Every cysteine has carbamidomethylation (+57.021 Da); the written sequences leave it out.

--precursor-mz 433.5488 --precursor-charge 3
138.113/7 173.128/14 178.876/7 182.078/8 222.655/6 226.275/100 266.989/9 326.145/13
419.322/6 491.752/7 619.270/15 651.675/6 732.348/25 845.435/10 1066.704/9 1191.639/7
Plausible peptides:
  GASTHILDEAER (confidence 90%)
Modifications: none | Calculated mass: 1297.6262 Da | Intensity explained: 28% | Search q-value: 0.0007 | Protein: CCT-beta (CHLRE_09g416750v5, A0A2K3DG23) | Neutral mass: 1297.625 Da | Order not shown by the fragments: G1-T4, D8-R12
Identified fragments:
732.348 y6
619.270 y5
326.145 internal STH
845.435 y7
491.752 y8^2+

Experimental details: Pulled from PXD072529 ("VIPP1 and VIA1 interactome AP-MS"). The study's record names Synechocystis sp. PCC 6803 and Chlamydomonas reinhardtii. Recorded for this sample: extract: co-immunoprecipitation eluate, in-gel trypsin digest. Cleaved with trypsin. Fragmentation type: HCD.